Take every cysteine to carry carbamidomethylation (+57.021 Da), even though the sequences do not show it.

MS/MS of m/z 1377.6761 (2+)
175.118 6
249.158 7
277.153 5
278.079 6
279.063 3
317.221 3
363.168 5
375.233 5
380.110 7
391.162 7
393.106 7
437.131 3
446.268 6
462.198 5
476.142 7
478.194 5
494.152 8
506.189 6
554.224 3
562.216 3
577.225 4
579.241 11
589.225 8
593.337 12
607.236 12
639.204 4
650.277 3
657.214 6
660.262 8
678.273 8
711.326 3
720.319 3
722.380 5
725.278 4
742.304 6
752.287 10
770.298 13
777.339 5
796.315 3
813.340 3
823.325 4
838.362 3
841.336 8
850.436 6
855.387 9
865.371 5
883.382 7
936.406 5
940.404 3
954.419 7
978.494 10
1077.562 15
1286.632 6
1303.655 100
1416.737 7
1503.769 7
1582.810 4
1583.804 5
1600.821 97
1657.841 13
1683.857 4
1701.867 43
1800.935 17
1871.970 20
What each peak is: y1 = 175.118 | y3 = 375.233 | y4 = 446.268 | y5 = 593.337 | y6 = 722.380 | y7 = 850.436 | y8 = 978.494 | y9 = 1077.562 | y11 = 1303.655 | y12 = 1416.737 | y13 = 1503.769 | y14 = 1600.821 | y15 = 1701.867 | y16 = 1800.935 | y17 = 1871.970 | b2 = 277.153 | b7 = 770.298 | b8 = 883.382 | b9 = 954.419 | y11-17 = 1286.632 | y14-18 = 1582.810 | y14-17 = 1583.804 | y15-18 = 1683.857 | b7-18 = 752.287 | b8-18 = 865.371 | b9-18 = 936.406 | a2 = 249.158 | a7 = 742.304 | a8 = 855.387 | M[Dioxidation]GG internal = 278.079 | DM[Dioxidation] internal = 279.063 | TDM[Dioxidation] internal = 380.110 | M[Dioxidation]GGI internal = 391.162 | DM[Dioxidation]GG internal = 393.106 | TDM[Dioxidation]G internal = 437.131 | PEVQQE internal = 711.326
Peptide call: YITDM[Dioxidation]GGIAVTPSIPEVQQEFASLR (very likely, 85%); else none of these (long shot, 15%)
Formula: C121H192N30O41S
Monoisotopic mass: 2753.3582 Da
Precursor error: -7.5 ppm
Bond coverage: 17 of 24
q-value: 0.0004
Protein's organism: Flavobacterium johnsoniae
Order not fixed by the main ion series: Y1-I2, T3-G7, P15-E16, S23-L24

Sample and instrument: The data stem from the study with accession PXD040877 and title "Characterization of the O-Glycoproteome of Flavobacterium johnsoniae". The sample comes from Flavobacterium johnsoniae UW101. Experimental condition: strain: UW101; material: soluble fraction; extract: SDS-PAGE gel bands, trypsin digest. Digest: trypsin. Instrument for these spectra: Orbitrap Fusion Lumos.